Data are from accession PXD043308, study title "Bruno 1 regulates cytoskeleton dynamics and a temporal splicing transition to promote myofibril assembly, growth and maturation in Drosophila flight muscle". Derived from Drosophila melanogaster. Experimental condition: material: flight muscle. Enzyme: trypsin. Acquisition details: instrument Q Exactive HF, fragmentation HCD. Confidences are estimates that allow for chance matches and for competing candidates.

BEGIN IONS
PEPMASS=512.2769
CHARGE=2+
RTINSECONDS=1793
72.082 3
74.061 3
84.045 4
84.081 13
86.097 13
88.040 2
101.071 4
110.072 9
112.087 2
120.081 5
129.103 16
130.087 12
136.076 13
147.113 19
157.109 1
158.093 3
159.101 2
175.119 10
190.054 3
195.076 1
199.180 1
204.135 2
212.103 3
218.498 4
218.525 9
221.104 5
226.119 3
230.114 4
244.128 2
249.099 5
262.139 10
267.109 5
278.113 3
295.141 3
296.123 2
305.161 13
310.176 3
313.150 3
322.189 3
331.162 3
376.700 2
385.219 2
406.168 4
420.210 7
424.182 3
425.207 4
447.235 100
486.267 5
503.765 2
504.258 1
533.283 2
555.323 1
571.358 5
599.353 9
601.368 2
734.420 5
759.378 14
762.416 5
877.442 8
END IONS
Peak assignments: y1+ at 147.113, y2+ at 262.139, y3+ at 425.207, b3+ at 385.219, b4+ at 486.267, b5+ at 599.353, b6+ at 762.416, b7+ at 877.442, y1-H2O+ at 129.103, y1-NH3+ at 130.087, y2-H2O+ at 244.128, a5+ at 571.358, a6+ at 734.420, precursor-NH3++ at 503.765, immonium V at 72.082, immonium T at 74.061, immonium E-H2O at 84.045, immonium K-NH3 at 84.081, immonium L/I at 86.097, immonium D at 88.040, immonium R-NH3 at 112.087, immonium Y at 136.076
Best match: RVETIYDK
Confidence: 99%
Calculated monoisotopic mass: 1022.5397 Da; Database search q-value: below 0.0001; Neutral mass: 1022.539 Da